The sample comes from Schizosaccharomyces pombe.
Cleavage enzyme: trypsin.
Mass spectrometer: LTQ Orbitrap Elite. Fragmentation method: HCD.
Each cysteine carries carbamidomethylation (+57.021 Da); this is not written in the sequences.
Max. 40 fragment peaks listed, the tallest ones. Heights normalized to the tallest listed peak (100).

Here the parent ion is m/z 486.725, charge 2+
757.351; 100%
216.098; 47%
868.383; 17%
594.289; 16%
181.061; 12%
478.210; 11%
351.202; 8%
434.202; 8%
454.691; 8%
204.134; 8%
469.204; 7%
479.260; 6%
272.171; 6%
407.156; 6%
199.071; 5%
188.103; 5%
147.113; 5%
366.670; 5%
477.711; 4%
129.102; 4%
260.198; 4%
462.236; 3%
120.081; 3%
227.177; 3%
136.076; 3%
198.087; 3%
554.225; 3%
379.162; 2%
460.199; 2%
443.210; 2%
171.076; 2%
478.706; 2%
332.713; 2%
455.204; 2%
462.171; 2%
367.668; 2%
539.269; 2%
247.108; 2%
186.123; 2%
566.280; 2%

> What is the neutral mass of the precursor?
971.435 Da, from (m/z − 1.00728) × 2.

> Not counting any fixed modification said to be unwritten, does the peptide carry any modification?
No, there is none to report.

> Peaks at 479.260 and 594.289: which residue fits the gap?
Gap 115.029: aspartate (D), residue mass 115.027.

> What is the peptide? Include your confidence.
SQYDQFGK, confident, 99%

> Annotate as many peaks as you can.
- imm. F, 120.08
- y1-H2O, 129.10
- imm. Y, 136.08
- y1, 147.11
- y2-H2O, 186.12
- a2, 188.10
- b2-H2O, 198.09
- b2-NH3, 199.07
- y2, 204.13
- b2, 216.10
- y3, 351.20
- b3, 379.16
- int. QYD, 407.16
- y7-H2O 2+, 434.20
- y7 2+, 443.21
- y4-NH3, 462.24
- precursor-NH3 2+, 478.21
- y4, 479.26
- int. YDQF, 554.23
- y5, 594.29
- y6, 757.35
- y7-NH3, 868.38